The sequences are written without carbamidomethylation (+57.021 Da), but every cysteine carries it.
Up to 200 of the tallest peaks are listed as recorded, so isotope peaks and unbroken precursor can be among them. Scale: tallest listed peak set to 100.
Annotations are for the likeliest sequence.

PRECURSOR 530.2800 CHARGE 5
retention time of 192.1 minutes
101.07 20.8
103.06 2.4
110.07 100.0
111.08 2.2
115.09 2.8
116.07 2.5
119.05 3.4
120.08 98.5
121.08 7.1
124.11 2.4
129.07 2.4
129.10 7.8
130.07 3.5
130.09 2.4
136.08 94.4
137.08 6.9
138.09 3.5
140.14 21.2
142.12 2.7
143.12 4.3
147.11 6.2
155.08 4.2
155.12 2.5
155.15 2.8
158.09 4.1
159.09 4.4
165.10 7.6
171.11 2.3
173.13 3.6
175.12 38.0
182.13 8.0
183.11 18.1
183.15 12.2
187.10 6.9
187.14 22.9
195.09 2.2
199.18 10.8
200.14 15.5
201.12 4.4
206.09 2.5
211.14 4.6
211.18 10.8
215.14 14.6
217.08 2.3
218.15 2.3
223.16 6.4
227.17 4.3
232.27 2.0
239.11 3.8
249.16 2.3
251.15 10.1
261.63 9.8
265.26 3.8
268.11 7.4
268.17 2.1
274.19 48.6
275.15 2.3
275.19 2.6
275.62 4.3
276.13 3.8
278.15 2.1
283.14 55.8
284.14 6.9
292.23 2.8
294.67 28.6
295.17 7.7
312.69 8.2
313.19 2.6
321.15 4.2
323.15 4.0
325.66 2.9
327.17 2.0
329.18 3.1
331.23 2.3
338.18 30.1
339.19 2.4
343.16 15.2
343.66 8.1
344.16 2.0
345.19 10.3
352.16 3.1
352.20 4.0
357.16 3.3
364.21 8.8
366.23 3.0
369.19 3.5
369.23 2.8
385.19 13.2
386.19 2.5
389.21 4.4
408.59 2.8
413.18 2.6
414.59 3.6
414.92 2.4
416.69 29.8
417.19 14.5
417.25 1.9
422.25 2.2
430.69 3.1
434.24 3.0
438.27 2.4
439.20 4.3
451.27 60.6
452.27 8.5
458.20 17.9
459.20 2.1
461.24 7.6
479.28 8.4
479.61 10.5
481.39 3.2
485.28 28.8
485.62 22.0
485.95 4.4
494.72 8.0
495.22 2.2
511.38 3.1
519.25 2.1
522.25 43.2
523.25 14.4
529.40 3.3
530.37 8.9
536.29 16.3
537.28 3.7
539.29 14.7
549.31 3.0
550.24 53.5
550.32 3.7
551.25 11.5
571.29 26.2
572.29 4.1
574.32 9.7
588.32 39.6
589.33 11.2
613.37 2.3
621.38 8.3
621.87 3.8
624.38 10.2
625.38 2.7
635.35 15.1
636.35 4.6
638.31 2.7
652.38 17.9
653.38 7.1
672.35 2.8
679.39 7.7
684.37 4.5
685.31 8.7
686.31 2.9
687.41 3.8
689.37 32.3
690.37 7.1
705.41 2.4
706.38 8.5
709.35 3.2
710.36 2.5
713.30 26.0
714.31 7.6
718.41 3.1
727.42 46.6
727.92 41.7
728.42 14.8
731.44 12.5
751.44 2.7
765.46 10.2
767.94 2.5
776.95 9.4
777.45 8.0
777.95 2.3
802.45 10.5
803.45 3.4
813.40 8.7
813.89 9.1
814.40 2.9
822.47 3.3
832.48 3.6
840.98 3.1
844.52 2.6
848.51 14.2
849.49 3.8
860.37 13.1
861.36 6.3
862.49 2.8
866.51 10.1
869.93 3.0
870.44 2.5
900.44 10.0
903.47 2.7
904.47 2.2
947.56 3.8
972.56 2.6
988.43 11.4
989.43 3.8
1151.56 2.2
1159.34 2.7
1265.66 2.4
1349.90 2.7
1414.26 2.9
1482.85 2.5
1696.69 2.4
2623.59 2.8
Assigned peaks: {"175.12": "y1", "338.18": "y2", "451.27": "y3", "588.32": "y4", "294.67": "y4++", "689.37": "y5", "345.19": "y5++", "972.56": "y8", "621.38": "y10++", "414.59": "y10+++", "727.42": "y12++", "485.28": "y12+++", "776.95": "y13++", "840.98": "y14++", "158.09": "y1-NH3", "321.15": "y2-NH3", "434.24": "y3-NH3", "672.35": "y5-NH3", "718.41": "y12-H2O++", "767.94": "y13-H2O++", "143.12": "int. LG-CO", "171.11": "int. LG", "187.14": "int. LT-CO", "199.18": "int. IL-CO", "215.14": "int. LT", "223.16": "int. HL-CO", "227.17": "int. IL", "239.11": "int. TH", "251.15": "int. HL", "276.13": "int. FQ", "369.19": "int. PDR", "539.29": "int. PDRLG", "652.38": "int. PDRLGI", "101.07": "imm. Q", "110.07": "imm. H", "120.08": "imm. F", "136.08": "imm. Y", "111.08": "imm. H iso1", "121.08": "imm. F iso1", "137.08": "imm. Y iso1", "295.17": "y4++ iso1", "414.92": "y10+++ iso1", "452.27": "y3 iso1", "485.62": "y12+++ iso1", "485.95": "y12+++ iso2", "589.33": "y4 iso1", "621.87": "y10++ iso1", "653.38": "int. PDRLGI iso1", "727.92": "y12++ iso1", "728.42": "y12++ iso2", "777.45": "y13++ iso1", "777.95": "y13++ iso2"}
Candidate sequences:
  [+42.0106]-QAMFHYFQVPDRLGILTHLYR | 90%
Precursor error: +4.0 ppm | Explained intensity: 47% | Taxon: Homo sapiens | Measured neutral mass: 2646.364 Da | Order taken from the database: Q1-F7, P10-D11, R12-L13, G14-L16

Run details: Organism of origin: Homo sapiens. Experimental condition: material: peripheral blood mononuclear cells; treatment: untreated control; extract: cytoplasmic proteins; method: LC-MS/MS, Q Exactive. Protease: trypsin. The method of fragmentation was HCD.